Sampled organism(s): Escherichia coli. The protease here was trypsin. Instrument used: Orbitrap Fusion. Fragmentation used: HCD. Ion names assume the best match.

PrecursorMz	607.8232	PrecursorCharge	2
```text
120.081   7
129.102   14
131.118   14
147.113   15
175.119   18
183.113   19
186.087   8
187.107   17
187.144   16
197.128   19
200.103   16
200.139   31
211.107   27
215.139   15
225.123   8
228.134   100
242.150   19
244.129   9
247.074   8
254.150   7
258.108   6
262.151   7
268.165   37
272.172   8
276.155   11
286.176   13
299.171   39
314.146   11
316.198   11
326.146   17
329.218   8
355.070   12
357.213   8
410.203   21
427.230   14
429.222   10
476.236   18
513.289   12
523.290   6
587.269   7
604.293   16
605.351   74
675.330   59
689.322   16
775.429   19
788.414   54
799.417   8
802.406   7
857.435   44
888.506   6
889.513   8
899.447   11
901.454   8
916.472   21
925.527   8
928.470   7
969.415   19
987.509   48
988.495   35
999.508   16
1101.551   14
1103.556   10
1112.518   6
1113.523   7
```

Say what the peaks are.
228.13 is b2, 675.33 is y6, 788.41 is y7, 987.51 is y9, 299.17 is b3, 200.14 is a2, 211.11 is b2-NH3, 410.20 is b4-NH3, 916.47 is y8, 242.15 is internal QL, 476.24 is y4, 604.29 is y5, 200.10 is internal AQ, 147.11 is y1, 427.23 is b4, 129.10 is y1-H2O, 1101.55 is y10, 899.45 is y8-NH3, 314.15 is internal NAQ, 276.16 is y2, 186.09 is internal NA, 587.27 is y5-NH3, 523.29 is b5-NH3

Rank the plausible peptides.
LNAQLAQAEEK
Assignment confidence: almost certain